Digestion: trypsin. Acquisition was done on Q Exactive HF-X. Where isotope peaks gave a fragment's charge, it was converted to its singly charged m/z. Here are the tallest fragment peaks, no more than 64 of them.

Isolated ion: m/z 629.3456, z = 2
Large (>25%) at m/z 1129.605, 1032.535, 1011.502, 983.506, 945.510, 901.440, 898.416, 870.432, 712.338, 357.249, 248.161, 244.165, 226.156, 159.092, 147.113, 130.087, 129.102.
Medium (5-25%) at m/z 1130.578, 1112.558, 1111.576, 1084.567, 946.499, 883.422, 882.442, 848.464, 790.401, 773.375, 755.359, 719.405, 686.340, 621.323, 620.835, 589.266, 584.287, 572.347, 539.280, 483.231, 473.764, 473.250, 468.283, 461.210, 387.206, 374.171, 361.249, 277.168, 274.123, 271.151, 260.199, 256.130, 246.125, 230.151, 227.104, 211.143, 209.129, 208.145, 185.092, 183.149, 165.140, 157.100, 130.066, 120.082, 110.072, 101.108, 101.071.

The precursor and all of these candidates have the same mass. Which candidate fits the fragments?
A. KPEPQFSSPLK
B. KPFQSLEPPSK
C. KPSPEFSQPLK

C, namely KPSPEFSQPLK.

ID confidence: very strong
Assigned peaks: [(147.11, "y1"), (260.20, "y2"), (357.25, "y3"), (572.35, "y5"), (719.41, "y6"), (848.46, "y7"), (945.51, "y8"), (473.25, "y8++"), (1032.54, "y9"), (1129.61, "y10"), (226.16, "b2"), (539.28, "b5"), (686.34, "b6"), (773.38, "b7"), (901.44, "b8"), (1111.58, "b10"), (129.10, "y1-H2O"), (130.09, "y1-NH3"), (468.28, "y4-NH3"), (1112.56, "y10-NH3"), (208.15, "b2-H2O"), (209.13, "b2-NH3"), (755.36, "b7-H2O"), (883.42, "b8-H2O"), (101.11, "a1"), (620.84, "parent-NH3++"), (183.15, "internal PL-CO"), (185.09, "internal PS"), (211.14, "internal PL"), (227.10, "internal PE"), (374.17, "internal PEF"), (101.07, "imm Q"), (120.08, "imm F")]